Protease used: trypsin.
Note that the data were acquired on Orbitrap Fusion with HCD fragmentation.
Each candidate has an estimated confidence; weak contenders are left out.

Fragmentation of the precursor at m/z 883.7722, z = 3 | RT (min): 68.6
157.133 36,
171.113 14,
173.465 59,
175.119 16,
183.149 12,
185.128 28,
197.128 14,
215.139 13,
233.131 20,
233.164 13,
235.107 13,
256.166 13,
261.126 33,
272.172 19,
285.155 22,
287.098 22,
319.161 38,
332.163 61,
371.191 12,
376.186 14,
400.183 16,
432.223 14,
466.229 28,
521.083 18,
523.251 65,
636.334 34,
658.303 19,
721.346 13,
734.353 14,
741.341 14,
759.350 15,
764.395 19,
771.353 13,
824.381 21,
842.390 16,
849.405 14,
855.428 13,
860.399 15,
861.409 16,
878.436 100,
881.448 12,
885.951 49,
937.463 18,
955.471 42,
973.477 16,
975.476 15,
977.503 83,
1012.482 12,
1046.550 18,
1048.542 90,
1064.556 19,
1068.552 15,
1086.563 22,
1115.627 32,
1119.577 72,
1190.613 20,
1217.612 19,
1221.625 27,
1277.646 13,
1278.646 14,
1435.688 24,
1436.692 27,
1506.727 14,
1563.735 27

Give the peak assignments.
319.161 y3 +GDK, 466.229 y4 +F, 523.251 y5 +G, 636.334 y6 +L, 764.395 y7 +Q, 878.436 y8 +N, 977.503 y9 +V, 1048.542 y10 +A, 1119.577 y11 +A, 1190.613 y12 +A, 1277.646 y13 +S, 1506.727 y16 +GGD, 1563.735 y17 +G, 185.128 b2 +AL, 256.166 b3 +A, 371.191 b4 +D, 658.303 b7 +TDA, 759.350 b8 +T, 860.399 b9 +T, 973.477 b10 +I, 1086.563 b11 +I, 861.409 y8-NH3, 937.463 y20-NH3++, 741.341 b8-H2O, 842.390 b9-H2O, 955.471 b10-H2O, 1068.552 b11-H2O, 157.133 a2, 171.113 IG internal, 197.128 TI-H2O internal, 215.139 TI internal, 285.155 AVN internal, 287.098 GGGD internal, 1278.646 y13 isotope

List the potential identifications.
ALADTDATTIIGGGDSAAAVNQLGFGDK
Match probability: 0.99
Could also be: none found